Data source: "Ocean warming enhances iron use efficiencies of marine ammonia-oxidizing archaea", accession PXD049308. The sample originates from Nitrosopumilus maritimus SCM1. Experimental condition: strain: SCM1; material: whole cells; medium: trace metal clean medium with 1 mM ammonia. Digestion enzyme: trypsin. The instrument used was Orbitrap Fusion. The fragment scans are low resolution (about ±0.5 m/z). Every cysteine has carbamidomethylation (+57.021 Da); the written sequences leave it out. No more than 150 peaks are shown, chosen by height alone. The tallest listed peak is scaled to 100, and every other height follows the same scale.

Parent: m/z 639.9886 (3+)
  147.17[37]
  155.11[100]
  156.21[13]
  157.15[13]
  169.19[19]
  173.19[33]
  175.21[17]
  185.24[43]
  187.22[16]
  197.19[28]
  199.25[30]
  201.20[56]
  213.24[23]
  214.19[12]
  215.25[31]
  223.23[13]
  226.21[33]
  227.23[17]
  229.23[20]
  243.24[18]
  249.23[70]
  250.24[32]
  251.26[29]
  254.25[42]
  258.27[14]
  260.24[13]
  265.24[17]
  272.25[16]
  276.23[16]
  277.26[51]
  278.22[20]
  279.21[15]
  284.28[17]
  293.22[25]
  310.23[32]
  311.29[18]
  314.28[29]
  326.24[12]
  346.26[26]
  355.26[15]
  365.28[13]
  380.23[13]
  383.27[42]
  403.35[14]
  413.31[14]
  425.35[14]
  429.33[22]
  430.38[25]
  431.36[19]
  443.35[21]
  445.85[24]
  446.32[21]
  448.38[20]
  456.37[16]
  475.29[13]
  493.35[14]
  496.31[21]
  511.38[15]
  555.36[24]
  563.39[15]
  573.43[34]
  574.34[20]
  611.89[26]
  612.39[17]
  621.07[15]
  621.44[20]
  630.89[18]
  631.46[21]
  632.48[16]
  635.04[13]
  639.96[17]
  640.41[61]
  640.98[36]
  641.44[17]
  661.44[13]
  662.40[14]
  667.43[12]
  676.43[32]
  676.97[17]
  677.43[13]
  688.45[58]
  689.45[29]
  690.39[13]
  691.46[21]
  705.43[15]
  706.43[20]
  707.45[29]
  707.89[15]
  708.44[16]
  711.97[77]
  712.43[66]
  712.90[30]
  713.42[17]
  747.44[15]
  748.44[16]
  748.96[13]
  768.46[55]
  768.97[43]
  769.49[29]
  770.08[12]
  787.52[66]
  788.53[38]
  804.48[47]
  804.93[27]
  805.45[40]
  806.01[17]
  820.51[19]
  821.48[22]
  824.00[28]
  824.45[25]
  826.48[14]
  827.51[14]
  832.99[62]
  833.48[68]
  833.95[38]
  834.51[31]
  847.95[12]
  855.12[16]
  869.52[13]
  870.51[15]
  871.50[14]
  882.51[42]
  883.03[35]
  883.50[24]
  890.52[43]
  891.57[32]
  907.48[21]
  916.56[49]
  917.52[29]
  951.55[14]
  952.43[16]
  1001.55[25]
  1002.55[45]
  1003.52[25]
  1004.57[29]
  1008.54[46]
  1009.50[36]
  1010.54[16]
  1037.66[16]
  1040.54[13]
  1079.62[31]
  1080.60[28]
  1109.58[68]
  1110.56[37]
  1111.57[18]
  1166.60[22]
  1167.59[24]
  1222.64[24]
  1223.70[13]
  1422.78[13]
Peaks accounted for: [(147.17, "y1 +K"), (276.23, "y2 +E"), (448.38, "y4 +TA"), (563.39, "y5 +D"), (691.46, "y6 +K"), (820.51, "y7 +E"), (951.55, "y8 +M"), (1008.54, "y9 +G"), (1109.58, "y10 +T"), (555.36, "y10(2+)"), (1222.64, "y11 +I"), (611.89, "y11(2+)"), (676.43, "y12(2+) +E"), (1422.78, "y13 +A"), (711.97, "y13(2+)"), (768.46, "y14(2+) +I"), (832.99, "y15(2+) +E"), (882.51, "y16(2+) +V"), (155.11, "b2 +GP"), (254.25, "b3 +V"), (383.27, "b4 +E"), (496.31, "b5 +I"), (365.28, "b4-H2O"), (226.21, "a3"), (355.26, "a4"), (475.29, "b10-H2O(2+) or y13(3+)"), (1009.50, "y9 iso1"), (1110.56, "y10 iso1"), (1223.70, "y11 iso1")]
Assignment: GPVEIAEITGMEKDTAEK, 0.99
PTMs: none
Chemical formula: C81H136N20O31S
Theoretical neutral mass: 1916.9401 Da
Error: +2.0 ppm
Protein's organism: Nitrosopumilus maritimus
Measured neutral mass: 1916.944 Da